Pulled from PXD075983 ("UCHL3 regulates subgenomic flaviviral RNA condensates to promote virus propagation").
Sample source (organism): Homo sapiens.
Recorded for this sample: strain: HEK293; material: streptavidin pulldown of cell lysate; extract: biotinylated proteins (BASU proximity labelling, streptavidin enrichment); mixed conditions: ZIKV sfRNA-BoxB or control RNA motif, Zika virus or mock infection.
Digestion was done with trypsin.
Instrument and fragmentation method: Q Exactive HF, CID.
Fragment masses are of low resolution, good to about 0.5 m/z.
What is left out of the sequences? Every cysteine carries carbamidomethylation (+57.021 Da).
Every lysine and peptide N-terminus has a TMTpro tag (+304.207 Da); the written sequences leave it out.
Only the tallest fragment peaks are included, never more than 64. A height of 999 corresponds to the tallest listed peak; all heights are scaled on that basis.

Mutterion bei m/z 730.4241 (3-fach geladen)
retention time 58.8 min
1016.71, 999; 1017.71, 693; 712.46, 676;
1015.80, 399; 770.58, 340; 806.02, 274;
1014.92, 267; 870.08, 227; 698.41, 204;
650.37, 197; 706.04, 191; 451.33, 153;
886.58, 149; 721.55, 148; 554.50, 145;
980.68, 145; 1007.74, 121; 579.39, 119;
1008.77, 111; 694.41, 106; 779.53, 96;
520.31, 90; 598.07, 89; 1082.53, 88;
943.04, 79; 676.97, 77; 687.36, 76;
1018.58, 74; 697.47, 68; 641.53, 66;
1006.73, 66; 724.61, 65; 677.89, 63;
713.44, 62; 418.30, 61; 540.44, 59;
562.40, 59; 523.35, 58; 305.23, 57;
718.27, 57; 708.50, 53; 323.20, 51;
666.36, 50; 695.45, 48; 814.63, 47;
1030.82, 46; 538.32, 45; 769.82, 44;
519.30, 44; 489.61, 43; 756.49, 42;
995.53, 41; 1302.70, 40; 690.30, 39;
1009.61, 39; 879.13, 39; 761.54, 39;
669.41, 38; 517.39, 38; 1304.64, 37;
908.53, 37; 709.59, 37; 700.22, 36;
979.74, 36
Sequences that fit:
* IKQESSEEAQK, probability 99%
PTMs: only the fixed ones; Molecular formula: C76[13C]21H164N18[15N]6O31; Theoretical neutral mass: 2188.2521 Da; Share of listed intensity explained: 29%; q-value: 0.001; Protein match: Myb/SANT-like DNA-binding domain-containing protein 2 (MSANTD2, Q6P1R3); Protein positions: 267-277; Order not shown by the fragments: K2-E4
Peak identities: 451.33 = y1 +K; 579.39 = y2 +Q; 650.37 = y3 +A; 779.53 = y4 +E; 908.53 = y5 +E; 995.53 = y6 +S; 1082.53 = y7 +S; 886.58 = y10^2+ +KQE; 418.30 = b1 +I; 554.50 = b4^2+ +KQE; 598.07 = b5^2+ +S; 641.53 = b6^2+ +S; 706.04 = b7^2+ +E; 770.58 = b8^2+ +E; 806.02 = b9^2+ +A; 870.08 = b10^2+ +Q; 562.40 = y2-NH3